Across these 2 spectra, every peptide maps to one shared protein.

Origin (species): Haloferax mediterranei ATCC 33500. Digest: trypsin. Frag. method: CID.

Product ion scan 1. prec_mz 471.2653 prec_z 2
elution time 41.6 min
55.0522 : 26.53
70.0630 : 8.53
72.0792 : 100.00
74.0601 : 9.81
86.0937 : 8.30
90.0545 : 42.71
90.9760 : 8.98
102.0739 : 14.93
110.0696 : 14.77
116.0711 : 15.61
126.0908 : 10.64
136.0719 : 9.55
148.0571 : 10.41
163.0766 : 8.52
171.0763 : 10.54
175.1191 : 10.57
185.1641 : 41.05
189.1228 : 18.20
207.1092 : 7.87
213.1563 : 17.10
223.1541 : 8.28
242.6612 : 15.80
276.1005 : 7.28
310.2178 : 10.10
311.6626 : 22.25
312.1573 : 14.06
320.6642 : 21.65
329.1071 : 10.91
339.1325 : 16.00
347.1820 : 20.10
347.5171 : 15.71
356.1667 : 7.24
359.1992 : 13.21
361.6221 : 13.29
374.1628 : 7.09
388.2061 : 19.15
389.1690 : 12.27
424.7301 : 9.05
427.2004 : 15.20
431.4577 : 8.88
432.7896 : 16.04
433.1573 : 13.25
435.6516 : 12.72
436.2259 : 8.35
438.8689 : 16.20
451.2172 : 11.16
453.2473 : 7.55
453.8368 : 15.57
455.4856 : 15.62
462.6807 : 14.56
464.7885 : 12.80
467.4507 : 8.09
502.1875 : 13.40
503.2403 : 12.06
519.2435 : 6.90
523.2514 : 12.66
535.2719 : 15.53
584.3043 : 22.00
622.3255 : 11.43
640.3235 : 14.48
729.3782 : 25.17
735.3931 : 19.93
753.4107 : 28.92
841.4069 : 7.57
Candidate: LVPPGSTTVA
Estimated confidence: 90%
Ion assignments: 90.0545 [y1] | 189.1228 [y2] | 535.2719 [y6] | 729.3782 [y8] | 213.1563 [b2] | 310.2178 [b3] | 753.4107 [b8] | 735.3931 [b8-H2O] | 185.1641 [a2] | 70.0630 [imm P] | 72.0792 [imm V] | 74.0601 [imm T] | 86.0937 [imm L/I]

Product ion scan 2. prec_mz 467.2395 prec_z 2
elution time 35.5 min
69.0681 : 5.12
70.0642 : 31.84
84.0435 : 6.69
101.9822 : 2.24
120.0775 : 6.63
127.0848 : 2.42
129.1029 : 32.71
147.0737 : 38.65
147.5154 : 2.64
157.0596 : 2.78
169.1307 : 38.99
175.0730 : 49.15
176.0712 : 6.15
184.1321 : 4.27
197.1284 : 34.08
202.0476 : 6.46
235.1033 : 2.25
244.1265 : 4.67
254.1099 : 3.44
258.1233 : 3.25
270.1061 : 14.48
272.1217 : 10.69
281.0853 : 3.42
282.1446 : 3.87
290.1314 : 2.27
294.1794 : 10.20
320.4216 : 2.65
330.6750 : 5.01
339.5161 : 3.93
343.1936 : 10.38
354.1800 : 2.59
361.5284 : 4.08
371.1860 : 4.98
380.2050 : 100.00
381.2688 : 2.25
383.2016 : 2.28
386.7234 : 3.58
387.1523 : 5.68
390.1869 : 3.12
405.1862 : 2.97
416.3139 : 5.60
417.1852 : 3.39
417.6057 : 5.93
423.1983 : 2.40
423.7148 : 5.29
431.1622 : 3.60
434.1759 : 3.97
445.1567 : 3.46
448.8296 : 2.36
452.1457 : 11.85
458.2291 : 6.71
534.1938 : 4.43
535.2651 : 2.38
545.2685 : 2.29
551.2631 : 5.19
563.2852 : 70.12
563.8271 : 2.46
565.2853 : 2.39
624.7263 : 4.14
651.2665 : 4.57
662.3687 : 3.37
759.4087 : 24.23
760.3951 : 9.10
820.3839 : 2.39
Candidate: SSPVPGDFK
Estimated confidence: 95%
Ion assignments: 294.1794 [y2] | 563.2852 [y5] | 282.1446 [y5++] | 759.4087 [y7] | 380.2050 [y7++] | 423.7148 [y8++] | 175.0730 [b2] | 272.1217 [b3] | 371.1860 [b4] | 129.1029 [y1-H2O] | 545.2685 [y5-H2O] | 157.0596 [b2-H2O] | 254.1099 [b3-H2O] | 147.0737 [a2] | 244.1265 [a3] | 458.2291 [prec-H2O++] | 197.1284 [int. PV] | 270.1061 [int. PGD] | 70.0642 [imm P]

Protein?
Copper-containing nitrite reductase (aniA, I3R6L2).

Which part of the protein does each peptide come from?
LVPPGSTTVA (305-314), SSPVPGDFK (317-325).

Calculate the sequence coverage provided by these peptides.
5% of the sequence (19 out of 359 residues).